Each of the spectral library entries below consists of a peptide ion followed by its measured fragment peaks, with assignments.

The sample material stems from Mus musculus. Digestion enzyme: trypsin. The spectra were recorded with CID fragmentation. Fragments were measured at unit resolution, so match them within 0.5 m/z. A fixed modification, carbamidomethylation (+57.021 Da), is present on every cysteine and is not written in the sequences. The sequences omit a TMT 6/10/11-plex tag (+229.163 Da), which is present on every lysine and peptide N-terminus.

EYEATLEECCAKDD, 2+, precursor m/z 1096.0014
359.2 ... 6% b1
522.3 ... 5% b2
523.3 ... 2% b2 M+1
606.2 ... 4% y3
623.3 ... 4% a3
651.3 ... 19% b3
652.2 ... 9% b3 M+1
677.4 ... 3% y4
722.3 ... 10% b4
723.3 ... 6% b4 M+1
779.4 ... 2%
805.4 ... 3% b5-H2O
823.4 ... 10% b5
824.4 ... 8%
837.3 ... 4% y5
838.3 ... 2% y5 M+1
918.4 ... 5% b6-H2O
919.4 ... 5% b6-NH3
936.3 ... 9% b6
937.4 ... 8%
958.5 ... 3%
963.4 ... 3%
971.9 ... 3% b12^2
972.5 ... 23%
981.5 ... 7%
997.4 ... 11% y6
998.3 ... 9% y6 M+1
1017.9 ... 6%
1019.5 ... 3%
1021.1 ... 7%
1030.0 ... 100%
1031.6 ... 3%
1039.0 ... 19%
1051.0 ... 11%
1065.6 ... 16% b7
1066.6 ... 13% b7 M+1
1074.5 ... 5%
1078.7 ... 6%
1087.7 ... 35%
1108.4 ... 3% y7-H2O
1109.3 ... 3% y7-NH3
1126.5 ... 12% y7
1127.5 ... 11%
1194.5 ... 7% b8
1195.6 ... 9%
1238.6 ... 4% y8-NH3
1255.4 ... 10% y8
1256.5 ... 17%
1355.6 ... 5%
1368.5 ... 7% y9
1369.6 ... 13%
1469.6 ... 6% y10
1470.6 ... 14%
1540.7 ... 5% y11
1541.6 ... 13%
1542.7 ... 4%
1585.6 ... 2% b11
1586.6 ... 5%
1669.7 ... 3% y12
1670.7 ... 7%
1832.7 ... 3% y13
1833.7 ... 11%
1834.5 ... 3%
1962.7 ... 4%
Assignment confidence: near certain

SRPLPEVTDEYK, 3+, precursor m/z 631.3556
230.2 ... 3%
342.3 ... 3%
376.2 ... 11% y1
377.3 ... 2% y1 M+1
441.3 ... 3%
455.1 ... 11% b6^2 or b2-H2O
455.8 ... 10%
473.1 ... 2% b2
490.8 ... 5%
504.9 ... 9% b7^2
533.2 ... 3%
539.0 ... 21% y2
540.2 ... 4%
546.2 ... 2%
555.4 ... 9% b8^2
564.5 ... 5%
567.4 ... 2%
570.2 ... 2%
586.5 ... 4%
596.5 ... 5%
599.5 ... 2%
600.9 ... 4%
602.0 ... 3%
603.2 ... 2%
604.2 ... 3%
605.3 ... 100% y8^2
607.0 ... 3%
610.3 ... 9%
611.5 ... 2%
612.6 ... 33% b9^2
613.4 ... 34%
615.1 ... 2%
615.8 ... 2%
616.8 ... 10%
619.1 ... 10%
620.7 ... 3%
621.6 ... 3%
622.7 ... 14%
625.4 ... 18% parent-H2O^3
650.4 ... 4%
663.9 ... 3%
666.2 ... 5% b4-NH3
667.2 ... 3% b4-NH3 M+1
668.2 ... 23% y3
669.2 ... 7% y3 M+1
677.5 ... 19% b10^2
693.0 ... 2%
727.6 ... 2%
759.0 ... 7%
767.9 ... 3%
783.1 ... 8% y4
784.1 ... 4% y4 M+1
831.9 ... 4%
833.1 ... 2%
859.3 ... 3%
860.2 ... 2%
868.0 ... 28%
869.4 ... 26%
884.2 ... 7% y5
885.1 ... 3% y5 M+1
892.2 ... 2%
909.2 ... 2% b6
983.3 ... 3% y6
984.2 ... 2% y6 M+1
Assignment confidence: near certain

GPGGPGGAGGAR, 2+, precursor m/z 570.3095
175.1 ... 11% y1
186.1 ... 4%
188.0 ... 4%
229.1 ... 4%
230.1 ... 36%
259.1 ... 12% a1
286.1 ... 8% y3-NH3
287.1 ... 46% b1
326.6 ... 13%
343.1 ... 16% y4-NH3
355.2 ... 18%
360.1 ... 5% y4
390.8 ... 20%
413.2 ... 4%
414.1 ... 4% y5-NH3
419.2 ... 24%
427.2 ... 8% y11^2
438.4 ... 6%
441.1 ... 16% b3
447.8 ... 17%
462.0 ... 6%
470.2 ... 6% a4
471.1 ... 6%
481.1 ... 5% b4-NH3
488.2 ... 7% y6
496.7 ... 12%
498.1 ... 40% b4
499.1 ... 6% b4 M+1
505.5 ... 7%
517.6 ... 8%
531.2 ... 6%
534.7 ... 36%
539.1 ... 8%
540.1 ... 4%
545.1 ... 4% y7
548.1 ... 4%
549.1 ... 23%
552.5 ... 26%
556.2 ... 15%
561.2 ... 100% parent-H2O^2
625.0 ... 4%
642.2 ... 33% y8
652.2 ... 19% b6
681.9 ... 4%
699.1 ... 18% y9
709.3 ... 25% b7
752.2 ... 7%
756.0 ... 9%
780.1 ... 38% b8
781.1 ... 7% b8 M+1
837.3 ... 27% b9
853.1 ... 88% y11
854.2 ... 14% y11 M+1
894.3 ... 27% b10
910.3 ... 55%
937.2 ... 9%
964.1 ... 6%
965.2 ... 40% b11
966.8 ... 13%
981.2 ... 31%
982.2 ... 55%
983.2 ... 34%
984.2 ... 53%
985.4 ... 46%
Assignment confidence: near certain